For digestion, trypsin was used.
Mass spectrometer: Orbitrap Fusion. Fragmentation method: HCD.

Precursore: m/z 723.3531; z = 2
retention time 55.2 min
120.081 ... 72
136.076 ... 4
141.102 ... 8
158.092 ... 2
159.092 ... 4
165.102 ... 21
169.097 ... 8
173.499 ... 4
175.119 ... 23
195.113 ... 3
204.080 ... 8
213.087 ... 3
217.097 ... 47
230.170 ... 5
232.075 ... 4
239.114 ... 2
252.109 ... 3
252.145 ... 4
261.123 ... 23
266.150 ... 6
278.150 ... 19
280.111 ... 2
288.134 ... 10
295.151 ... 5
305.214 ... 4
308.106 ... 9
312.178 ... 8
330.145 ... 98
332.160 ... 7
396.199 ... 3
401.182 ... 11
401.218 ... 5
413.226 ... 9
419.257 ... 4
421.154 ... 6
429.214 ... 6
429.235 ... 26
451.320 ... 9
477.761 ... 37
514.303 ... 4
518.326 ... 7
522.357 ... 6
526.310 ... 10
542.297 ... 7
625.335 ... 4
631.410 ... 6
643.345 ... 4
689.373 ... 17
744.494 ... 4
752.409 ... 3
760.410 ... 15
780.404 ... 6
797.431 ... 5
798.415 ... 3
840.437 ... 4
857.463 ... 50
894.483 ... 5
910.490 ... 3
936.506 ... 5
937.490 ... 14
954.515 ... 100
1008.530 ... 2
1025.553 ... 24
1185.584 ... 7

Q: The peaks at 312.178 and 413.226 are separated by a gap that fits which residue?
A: Difference 101.048, in line with threonine (T) (residue mass 101.048).

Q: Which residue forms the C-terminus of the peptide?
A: Residue: arginine (R).

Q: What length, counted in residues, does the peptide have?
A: Number of residues: 12.

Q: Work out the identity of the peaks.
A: 954.515 y8 | 120.081 immonium F | 857.463 y7 | 477.761 y8^2+ | 429.235 y7^2+ | 1025.553 y9 | 261.123 b2 | 175.119 y1 | 689.373 y5 | 760.410 y6 | 937.490 y8-NH3 | 526.310 y4 | 413.226 y3 | 308.106 FC[Carbamidomethyl] internal | 204.080 C[Carbamidomethyl]A-CO internal | 141.102 AP-CO internal | 169.097 AP internal | 312.178 y2 | 1185.584 y10 | 542.297 PPAYL internal | 332.160 PAY internal | 266.150 APP internal | 429.214 PPAY internal | 421.154 b3 | 936.506 y8-H2O | 295.151 y2-NH3 | 136.076 immonium Y | 840.437 y7-NH3 | 643.345 PPAYLT internal | 232.075 C[Carbamidomethyl]A internal | 396.199 y3-NH3 | 195.113 PP internal | 158.092 y1-NH3 | 280.111 FC[Carbamidomethyl]-CO internal | 1008.530 y9-NH3 | 239.114 TH internal

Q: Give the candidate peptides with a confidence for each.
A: [Acetyl]-AFC[Carbamidomethyl]APPAYLTHR - 99%

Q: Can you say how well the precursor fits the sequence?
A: We calculate m/z 723.3534, so the error is -0.4 ppm.

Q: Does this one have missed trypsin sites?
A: None.